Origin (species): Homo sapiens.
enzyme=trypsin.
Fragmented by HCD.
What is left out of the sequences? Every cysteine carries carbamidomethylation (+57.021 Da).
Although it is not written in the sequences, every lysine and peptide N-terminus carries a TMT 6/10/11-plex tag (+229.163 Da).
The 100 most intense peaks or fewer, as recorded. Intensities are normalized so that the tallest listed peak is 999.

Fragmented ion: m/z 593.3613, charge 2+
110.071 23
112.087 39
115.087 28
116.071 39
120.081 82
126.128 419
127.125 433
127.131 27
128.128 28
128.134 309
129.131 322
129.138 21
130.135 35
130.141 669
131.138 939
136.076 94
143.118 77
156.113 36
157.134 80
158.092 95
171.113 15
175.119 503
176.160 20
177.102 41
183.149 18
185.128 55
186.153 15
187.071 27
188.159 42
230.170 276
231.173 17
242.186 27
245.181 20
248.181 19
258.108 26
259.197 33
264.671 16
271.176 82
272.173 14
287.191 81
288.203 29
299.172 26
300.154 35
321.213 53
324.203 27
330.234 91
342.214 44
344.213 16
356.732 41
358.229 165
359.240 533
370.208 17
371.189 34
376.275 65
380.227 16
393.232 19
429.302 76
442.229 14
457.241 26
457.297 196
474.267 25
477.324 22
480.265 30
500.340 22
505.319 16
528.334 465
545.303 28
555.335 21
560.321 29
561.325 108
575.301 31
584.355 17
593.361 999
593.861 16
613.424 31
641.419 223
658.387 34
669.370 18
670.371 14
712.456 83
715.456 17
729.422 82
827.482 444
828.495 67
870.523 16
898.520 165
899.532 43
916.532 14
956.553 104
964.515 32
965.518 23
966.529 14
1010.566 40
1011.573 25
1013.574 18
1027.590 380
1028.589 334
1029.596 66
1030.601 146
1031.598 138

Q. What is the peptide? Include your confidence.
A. GAVAIADAIR
Estimated probability: 0.99

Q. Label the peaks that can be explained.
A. y1 (175.12), y2 (288.20), y3 (359.24), y4 (474.27), y5 (545.30), y6 (658.39), y7 (729.42), b1 (287.19), b2 (358.23), b3 (457.30), b4 (528.33), b5 (641.42), b6 (712.46), b7 (827.48), b8 (898.52), y1-NH3 (158.09), y2-NH3 (271.18), y3-NH3 (342.21), y4-NH3 (457.24), a1 (259.20), a2 (330.23), a3 (429.30), a4 (500.34), a5 (613.42), a8 (870.52), prec-H2O++ (584.36), prec++ (593.36), internal AV-CO (143.12), internal AI-CO (157.13), internal AV (171.11), internal AI (185.13), internal AD (187.07), internal ADA (258.11), internal IAD (300.15), immonium R-NH3 (112.09), whole tag (230.17), reporter (126.13), reporter (127.13), reporter (127.13), reporter (128.13), reporter (128.13), reporter (129.13), reporter (129.14), reporter (130.14), reporter (130.14), reporter (131.14), whole tag 13C (231.17), prec++ 13C (593.86)

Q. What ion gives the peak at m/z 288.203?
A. Peak at m/z 288.203, assigned y2: the last 2 residues (IR), charge 1+.

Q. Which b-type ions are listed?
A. b1, b2, b3, b4, b5, b6, b7 and b8.

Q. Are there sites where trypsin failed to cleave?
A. No site was missed.